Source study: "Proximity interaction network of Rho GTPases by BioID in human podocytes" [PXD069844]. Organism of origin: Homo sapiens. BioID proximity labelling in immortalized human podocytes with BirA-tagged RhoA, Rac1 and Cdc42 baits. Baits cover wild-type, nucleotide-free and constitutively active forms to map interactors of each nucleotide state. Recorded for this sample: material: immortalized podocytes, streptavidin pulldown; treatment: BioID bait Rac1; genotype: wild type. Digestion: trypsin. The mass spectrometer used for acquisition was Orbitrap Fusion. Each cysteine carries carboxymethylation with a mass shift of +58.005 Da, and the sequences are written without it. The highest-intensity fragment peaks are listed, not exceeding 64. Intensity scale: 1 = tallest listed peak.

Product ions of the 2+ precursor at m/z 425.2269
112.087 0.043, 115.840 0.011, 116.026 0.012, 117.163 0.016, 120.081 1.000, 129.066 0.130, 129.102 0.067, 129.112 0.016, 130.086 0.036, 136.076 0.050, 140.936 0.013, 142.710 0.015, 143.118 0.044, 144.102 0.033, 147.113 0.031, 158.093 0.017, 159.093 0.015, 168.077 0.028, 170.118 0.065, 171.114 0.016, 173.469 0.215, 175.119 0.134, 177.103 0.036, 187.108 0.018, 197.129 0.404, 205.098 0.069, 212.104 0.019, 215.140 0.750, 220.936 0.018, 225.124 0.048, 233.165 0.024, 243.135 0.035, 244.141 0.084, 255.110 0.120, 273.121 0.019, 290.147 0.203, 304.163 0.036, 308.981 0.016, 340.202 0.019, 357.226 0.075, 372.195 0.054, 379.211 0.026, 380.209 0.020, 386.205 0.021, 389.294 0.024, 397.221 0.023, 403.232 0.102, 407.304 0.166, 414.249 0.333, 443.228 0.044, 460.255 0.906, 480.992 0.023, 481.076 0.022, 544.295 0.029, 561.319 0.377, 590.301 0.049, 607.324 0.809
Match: EIFGIS[Formyl]R
Estimated confidence: fairly confident, 90%
Lower-ranked matches: n/a
Mods: formylation on S6
Chemical formula: C38H60N10O12
Calculated monoisotopic mass: 848.4392 Da
Share of listed intensity explained: 63%
Source protein: Bifunctional ligase/repressor BirA (birA, P06709)
Position in protein: 284-290
Protein's organism: Escherichia coli
Order taken from the database: E1-I2
Interpreted peaks:
* 175.119 = y1
* 290.147 = y2
* 403.232 = y3
* 460.255 = y4
* 607.324 = y5
* 304.163 = y5^2
* 243.135 = b2
* 158.093 = y1-17
* 273.121 = y2-17
* 386.205 = y3-17
* 443.228 = y4-17
* 590.301 = y5-17
* 225.124 = b2-18
* 372.195 = b3-18
* 215.140 = a2
* 143.118 = internal GI-28
* 171.114 = internal GI
* 177.103 = internal FG-28
* 205.098 = internal FG
* 112.087 = imm R-17
* 120.081 = imm F